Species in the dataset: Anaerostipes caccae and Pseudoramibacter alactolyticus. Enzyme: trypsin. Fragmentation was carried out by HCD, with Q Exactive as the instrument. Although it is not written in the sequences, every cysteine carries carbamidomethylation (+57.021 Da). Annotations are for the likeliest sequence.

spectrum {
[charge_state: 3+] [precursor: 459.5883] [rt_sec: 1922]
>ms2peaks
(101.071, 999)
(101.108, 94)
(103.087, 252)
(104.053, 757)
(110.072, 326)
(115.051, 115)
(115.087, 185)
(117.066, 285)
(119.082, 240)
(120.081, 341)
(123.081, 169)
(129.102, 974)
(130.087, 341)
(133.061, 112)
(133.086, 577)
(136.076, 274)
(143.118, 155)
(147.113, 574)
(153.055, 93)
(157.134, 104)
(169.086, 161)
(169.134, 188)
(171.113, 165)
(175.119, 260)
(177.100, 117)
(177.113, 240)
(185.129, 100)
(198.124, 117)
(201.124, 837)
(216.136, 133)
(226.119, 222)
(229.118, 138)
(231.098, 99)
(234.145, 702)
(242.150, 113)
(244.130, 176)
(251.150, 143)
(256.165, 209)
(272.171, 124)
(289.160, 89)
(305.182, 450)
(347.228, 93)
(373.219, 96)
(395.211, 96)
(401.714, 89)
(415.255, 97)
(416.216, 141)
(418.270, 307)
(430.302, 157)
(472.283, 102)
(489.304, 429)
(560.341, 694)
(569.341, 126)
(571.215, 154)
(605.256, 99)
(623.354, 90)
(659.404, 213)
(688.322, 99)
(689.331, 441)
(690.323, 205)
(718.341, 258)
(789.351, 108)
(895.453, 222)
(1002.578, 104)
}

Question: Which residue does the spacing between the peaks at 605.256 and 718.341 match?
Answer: The gap equals 113.085 and corresponds to leucine or isoleucine (L/I), which has a residue mass of 113.084.

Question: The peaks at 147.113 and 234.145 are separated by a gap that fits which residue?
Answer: The peaks are 87.032 apart, matching serine (S) with residue mass 87.032.

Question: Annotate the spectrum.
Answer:
| m/z | ion |
|---|---|
| 147.113 | y1 +K |
| 234.145 | y2 +S |
| 305.182 | y3 +A |
| 418.270 | y4 +I |
| 489.304 | y5 +A |
| 560.341 | y6 +A |
| 659.404 | y7 +V |
| 1002.578 | y10 +TEL |
| 623.354 | y12++ +N(deam)K |
| 605.256 | b5 |
| 718.341 | b6 +L |
| 129.102 | y1-H2O |
| 130.087 | y1-NH3 |
| 216.136 | y2-H2O |
| 201.124 | y4-NH3++ |
| 472.283 | y5-NH3 |
| 242.150 | int VAA |
| 256.165 | int AAI |
| 101.108 | imm. K |
| 104.053 | imm. M |

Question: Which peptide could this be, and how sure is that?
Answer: MN(deam)KTELVAAIASK (confidence 0.98)

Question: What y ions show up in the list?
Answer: y1, y2, y3, y4, y5, y6, y7, y10 and y12.

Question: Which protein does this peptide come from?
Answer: DNA-binding protein HU (hup, B0MEU3, Anaerostipes caccae), residues 1 to 13.

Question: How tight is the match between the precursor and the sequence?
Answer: With a calculated m/z of 459.5866, the error comes to +3.6 ppm.